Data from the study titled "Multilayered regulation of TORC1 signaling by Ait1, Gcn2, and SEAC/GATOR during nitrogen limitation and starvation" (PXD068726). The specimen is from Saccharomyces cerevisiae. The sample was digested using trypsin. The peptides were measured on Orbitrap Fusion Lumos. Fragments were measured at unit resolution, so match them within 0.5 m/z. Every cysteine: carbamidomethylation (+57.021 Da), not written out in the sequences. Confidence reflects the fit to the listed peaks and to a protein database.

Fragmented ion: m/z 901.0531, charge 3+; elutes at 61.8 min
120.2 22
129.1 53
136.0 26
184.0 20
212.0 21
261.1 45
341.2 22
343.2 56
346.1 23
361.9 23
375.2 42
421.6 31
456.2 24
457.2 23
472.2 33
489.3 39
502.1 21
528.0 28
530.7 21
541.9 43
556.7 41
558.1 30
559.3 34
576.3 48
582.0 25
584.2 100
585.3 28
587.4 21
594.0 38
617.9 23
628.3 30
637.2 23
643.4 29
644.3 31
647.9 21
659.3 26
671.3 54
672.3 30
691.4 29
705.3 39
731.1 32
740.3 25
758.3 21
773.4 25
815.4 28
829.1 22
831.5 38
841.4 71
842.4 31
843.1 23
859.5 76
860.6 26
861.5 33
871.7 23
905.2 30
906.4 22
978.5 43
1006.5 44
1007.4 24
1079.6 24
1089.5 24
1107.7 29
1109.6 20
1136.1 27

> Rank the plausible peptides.
RADIQSSTFTNDDDDDNNTSNNNK (confidence 99%)

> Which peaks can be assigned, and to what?
261.1 = y(2), 375.2 = y(3), 489.3 = y(4), 576.3 = y(5), 343.2 = b(3), 456.2 = b(4), 584.2 = b(5), 671.3 = b(6), 758.3 = b(7), 859.5 = b(8), 1006.5 = b(9), 659.3 = y(6)-H2O, 773.4 = y(7)-H2O, 1089.5 = b(10)-H2O, 129.1 = a(1) or y(1)-H2O, 841.4 = b(15)++ or b(8)-H2O, 120.2 = immonium F, 585.3 = b(5) isotope, 672.3 = b(6) isotope, 860.6 = b(8) isotope, 1007.4 = b(9) isotope

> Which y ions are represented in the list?
y2, y3, y4 and y5.

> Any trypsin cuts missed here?
Yes; the enzyme missed 1, after R1.

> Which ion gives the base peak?
Peak m/z 584.2 -> b(5): the first 5 residues (RADIQ), charge 1+.